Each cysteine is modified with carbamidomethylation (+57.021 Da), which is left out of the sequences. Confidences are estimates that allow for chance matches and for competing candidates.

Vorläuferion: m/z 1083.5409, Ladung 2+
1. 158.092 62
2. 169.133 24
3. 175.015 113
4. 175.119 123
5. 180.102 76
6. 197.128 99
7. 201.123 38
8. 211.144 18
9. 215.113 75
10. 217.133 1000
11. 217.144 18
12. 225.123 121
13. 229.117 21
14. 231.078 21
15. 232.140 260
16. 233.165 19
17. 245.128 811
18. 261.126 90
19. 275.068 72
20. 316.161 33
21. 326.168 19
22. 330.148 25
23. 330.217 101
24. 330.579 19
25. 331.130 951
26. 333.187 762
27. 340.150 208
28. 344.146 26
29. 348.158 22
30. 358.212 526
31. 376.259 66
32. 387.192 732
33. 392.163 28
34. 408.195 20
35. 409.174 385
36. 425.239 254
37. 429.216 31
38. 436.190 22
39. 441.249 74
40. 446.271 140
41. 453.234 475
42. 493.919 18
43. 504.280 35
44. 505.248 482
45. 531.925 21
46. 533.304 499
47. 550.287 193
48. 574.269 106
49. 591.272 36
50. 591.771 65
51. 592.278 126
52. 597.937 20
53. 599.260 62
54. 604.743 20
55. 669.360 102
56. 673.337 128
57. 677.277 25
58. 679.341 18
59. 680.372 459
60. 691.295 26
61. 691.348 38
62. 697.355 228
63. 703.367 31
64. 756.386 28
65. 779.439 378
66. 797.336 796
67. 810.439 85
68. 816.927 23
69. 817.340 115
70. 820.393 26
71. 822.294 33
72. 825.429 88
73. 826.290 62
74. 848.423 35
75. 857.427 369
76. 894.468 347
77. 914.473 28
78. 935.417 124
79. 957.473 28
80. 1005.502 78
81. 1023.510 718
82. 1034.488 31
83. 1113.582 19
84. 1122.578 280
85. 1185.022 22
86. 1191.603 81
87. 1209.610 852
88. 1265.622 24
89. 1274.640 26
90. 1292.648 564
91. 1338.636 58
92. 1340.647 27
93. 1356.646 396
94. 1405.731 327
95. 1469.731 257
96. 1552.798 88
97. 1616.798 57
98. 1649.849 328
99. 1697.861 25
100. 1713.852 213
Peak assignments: 175.119 [y1] | 232.140 [y2] | 333.187 [y3] | 446.271 [y4] | 533.304 [y5] | 680.372 [y6] | 779.439 [y7] | 894.468 [y8] | 1023.510 [y9] | 1122.578 [y10] | 1209.610 [y11] | 1356.646 [y12] | 1469.731 [y13] | 1616.798 [y14] | 1713.852 [y15] | 857.427 [y15++] | 225.123 [b2] | 340.150 [b3] | 453.234 [b4] | 550.287 [b5] | 697.355 [b6] | 810.439 [b7] | 957.473 [b8] | 158.092 [y1-NH3] | 215.113 [y2-NH3] | 316.161 [y3-NH3] | 1005.502 [y9-H2O] | 1191.603 [y11-H2O] | 1292.648 [y12-CH4SO] | 1338.636 [y12-H2O] | 1405.731 [y13-CH4SO] | 1552.798 [y14-CH4SO] | 1649.849 [y15-CH4SO] | 825.429 [y15-CH4SO++] | 848.423 [y15-H2O++] | 679.341 [b6-H2O] | 197.128 [a2] | 425.239 [a4] | 669.360 [a6] | 201.123 [int. SI] | 211.144 [int. LP] | 217.133 [int. PF-CO] | 229.117 [int. ID] | 245.128 [int. PF] | 261.126 [int. LM(ox)] | 326.168 [int. DLP] | 330.148 [int. LM(ox)S-H2O] | 344.146 [int. VED] | 348.158 [int. LM(ox)S] | 358.212 [int. LPF] | 408.195 [int. FLM(ox)] | 505.248 [int. PFLM(ox)] | 592.278 [int. PFLM(ox)S] | 691.348 [int. PFLM(ox)SV]
Match: (pyro)-QIDLPFLM(ox)SVEDVFSITGR (99%)
Elemental formula: C98H152N22O31S
Monoisotopic mass: 2165.0715 Da
Bond coverage: 17 of 18
Precursor neutral mass: 2165.067 Da

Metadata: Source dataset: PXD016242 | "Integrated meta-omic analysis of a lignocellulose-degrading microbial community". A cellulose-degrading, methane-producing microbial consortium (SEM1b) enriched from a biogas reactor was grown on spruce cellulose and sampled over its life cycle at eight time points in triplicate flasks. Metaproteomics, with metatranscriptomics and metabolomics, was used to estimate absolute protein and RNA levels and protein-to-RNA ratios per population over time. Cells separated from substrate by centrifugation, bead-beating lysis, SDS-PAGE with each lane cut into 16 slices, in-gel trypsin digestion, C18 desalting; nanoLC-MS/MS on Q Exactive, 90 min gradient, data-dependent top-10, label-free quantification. Conditions of this sample: organism: SEM1b microbial consortium (Ruminiclostridium thermocellum, Coprothermobacter proteolyticus, Methanothermobacter thermautotrophicus and others); material: cells from culture; medium: spruce cellulose medium; time: 18 h. The digest was prepared with trypsin. These are HCD spectra acquired on Q Exactive.